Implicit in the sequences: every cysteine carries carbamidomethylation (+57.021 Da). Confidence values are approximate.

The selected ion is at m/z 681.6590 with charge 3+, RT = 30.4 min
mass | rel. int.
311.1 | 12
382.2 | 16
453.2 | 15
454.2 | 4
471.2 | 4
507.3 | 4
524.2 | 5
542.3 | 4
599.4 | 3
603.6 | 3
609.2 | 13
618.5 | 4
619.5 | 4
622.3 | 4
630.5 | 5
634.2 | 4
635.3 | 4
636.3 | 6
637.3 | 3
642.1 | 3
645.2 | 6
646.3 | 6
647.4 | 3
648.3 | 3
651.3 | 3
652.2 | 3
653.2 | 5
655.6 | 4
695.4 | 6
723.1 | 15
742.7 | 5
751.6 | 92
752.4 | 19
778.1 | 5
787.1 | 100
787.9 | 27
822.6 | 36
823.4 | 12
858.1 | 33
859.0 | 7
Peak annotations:
  311.1 b3-H2O
  382.2 b4-H2O
  453.2 b5-H2O or y12+++
  471.2 b5
  524.2 b6-H2O
  542.3 b6
  599.4 b7
  609.2 b13++ or y18-H2O+++
  622.3 y11++
  723.1 y13++
  751.6 y14++
  787.1 y15++
  822.6 y16++
  858.1 y17++
ID: EAQAAAGSNGDDEVKQEVPK, highly likely, 90%
Formula: C83H135N25O35
Monoisotopic mass: 2041.9552 Da
Precursor error: -0.0 ppm
Share of listed intensity explained: 69%
Bond coverage: 6 of 19
Taxon: Trypanosoma cruzi
Order taken from the database: E1-Q3, S8-N9, G10-K20

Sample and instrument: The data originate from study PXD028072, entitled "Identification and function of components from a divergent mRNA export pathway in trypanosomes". Biological source: Trypanosoma cruzi Dm28c. The sample: strain: Dm28c; genotype: wild type. The proteins were cleaved with trypsin. Run on LTQ Orbitrap XL ETD. The fragment scans are low resolution (about ±0.5 m/z).